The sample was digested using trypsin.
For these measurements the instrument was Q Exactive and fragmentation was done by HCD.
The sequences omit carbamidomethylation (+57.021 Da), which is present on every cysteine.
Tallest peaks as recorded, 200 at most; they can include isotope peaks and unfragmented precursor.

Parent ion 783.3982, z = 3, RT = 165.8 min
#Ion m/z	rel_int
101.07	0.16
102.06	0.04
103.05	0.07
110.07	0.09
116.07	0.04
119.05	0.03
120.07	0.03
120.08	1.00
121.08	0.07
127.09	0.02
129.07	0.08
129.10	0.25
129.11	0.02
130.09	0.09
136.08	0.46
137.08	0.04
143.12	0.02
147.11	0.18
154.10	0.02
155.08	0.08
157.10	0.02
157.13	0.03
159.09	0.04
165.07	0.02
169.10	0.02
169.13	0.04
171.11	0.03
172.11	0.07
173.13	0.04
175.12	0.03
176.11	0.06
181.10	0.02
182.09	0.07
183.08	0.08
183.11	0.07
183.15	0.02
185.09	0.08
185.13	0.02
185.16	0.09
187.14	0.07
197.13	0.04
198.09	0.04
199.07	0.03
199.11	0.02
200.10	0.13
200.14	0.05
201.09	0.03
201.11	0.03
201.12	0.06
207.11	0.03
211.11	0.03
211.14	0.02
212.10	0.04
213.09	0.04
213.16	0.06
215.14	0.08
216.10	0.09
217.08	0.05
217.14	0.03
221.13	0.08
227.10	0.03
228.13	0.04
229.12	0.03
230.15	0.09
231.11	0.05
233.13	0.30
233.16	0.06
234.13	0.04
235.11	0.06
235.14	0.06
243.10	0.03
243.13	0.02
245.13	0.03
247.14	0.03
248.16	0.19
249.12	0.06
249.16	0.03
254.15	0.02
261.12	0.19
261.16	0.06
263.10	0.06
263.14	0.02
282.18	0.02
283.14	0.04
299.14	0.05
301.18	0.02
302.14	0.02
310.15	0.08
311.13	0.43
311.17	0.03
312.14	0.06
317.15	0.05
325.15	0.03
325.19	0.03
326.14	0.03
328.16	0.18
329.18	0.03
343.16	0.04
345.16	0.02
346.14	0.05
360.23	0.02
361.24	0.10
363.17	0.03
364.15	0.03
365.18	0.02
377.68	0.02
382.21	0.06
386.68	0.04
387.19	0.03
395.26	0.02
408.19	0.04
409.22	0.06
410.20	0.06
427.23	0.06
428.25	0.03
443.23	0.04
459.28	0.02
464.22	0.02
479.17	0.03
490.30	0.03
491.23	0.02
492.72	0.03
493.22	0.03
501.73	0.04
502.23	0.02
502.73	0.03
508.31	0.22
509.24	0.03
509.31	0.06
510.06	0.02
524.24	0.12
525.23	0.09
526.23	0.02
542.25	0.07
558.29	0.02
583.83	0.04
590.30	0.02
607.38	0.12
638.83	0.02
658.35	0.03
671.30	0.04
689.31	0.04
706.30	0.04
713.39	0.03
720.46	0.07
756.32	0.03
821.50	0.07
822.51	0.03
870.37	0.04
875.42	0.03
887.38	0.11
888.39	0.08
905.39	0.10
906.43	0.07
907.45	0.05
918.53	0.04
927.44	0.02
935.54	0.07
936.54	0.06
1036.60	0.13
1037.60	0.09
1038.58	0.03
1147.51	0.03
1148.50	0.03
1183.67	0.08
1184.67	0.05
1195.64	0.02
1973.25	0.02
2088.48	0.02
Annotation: 147.11 y1; 248.16 y2; 361.24 y3; 508.31 y4; 607.38 y5; 720.46 y6; 821.50 y7; 935.54 y8; 1036.60 y9; 1183.67 y10; 200.10 b2; 328.16 b3; 427.23 b4; 542.25 b5; 689.31 b6; 905.39 b8; 129.10 y1-H2O; 130.09 y1-NH3; 230.15 y2-H2O; 116.07 y2-NH3++; 490.30 y4-H2O; 918.53 y8-NH3; 583.83 y10-NH3++; 713.39 y12-H2O++; 182.09 b2-H2O; 183.08 b2-NH3; 310.15 b3-H2O; 311.13 b3-NH3; 409.22 b4-H2O; 410.20 b4-NH3; 524.24 b5-H2O; 525.23 b5-NH3; 671.30 b6-H2O; 887.38 b8-H2O; 1147.51 b10-H2O; 101.07 a1; 172.11 a2; 185.09 internal-DP-CO; 185.16 internal-LV-CO; 187.14 internal-TL-CO; 197.13 internal-TL-H2O; 198.09 internal-TN-H2O; 199.07 internal-TD-H2O; 200.14 internal-QV-CO; 213.09 internal-DP; 213.16 internal-LV; 215.14 internal-TL; 216.10 internal-TN; 217.08 internal-TD; 221.13 internal-FT-CO; 228.13 internal-QV; 231.11 internal-FT-H2O; 233.13 internal-PY-CO; 233.16 internal-FL-CO; 235.11 internal-DF-CO; 247.14 internal-VF; 249.12 internal-FT; 261.12 internal-PY; 261.16 internal-FL; 263.10 internal-DF; 299.14 internal-TNT-H2O; 311.17 internal-NTL-H2O; 317.15 internal-TNT; 329.18 internal-NTL; 343.16 internal-QVD; 360.23 internal-LVF; 408.19 internal-PYF; 428.25 internal-NTLV; 479.17 internal-DFTD; 509.24 internal-PYFT; 526.23 internal-YFTN; 120.08 F immonium; 136.08 Y immonium; 121.08 F immonium isotope; 137.08 Y immonium isotope; 201.11 b2 isotope; 234.13 internal-PY-CO isotope; 312.14 b3-NH3 isotope; 509.31 y4 isotope; 822.51 y7 isotope; 888.39 b8-H2O isotope; 1037.60 y9 isotope; 1184.67 y10 isotope
Ranked matches: {"QAQVDFTDPYFTNTLVFLTK": "confident"}
Modified residues: none | Matched intensity: 73% | Cleavages seen: 16 of 19 | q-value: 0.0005 | Observed mass: 2347.173 Da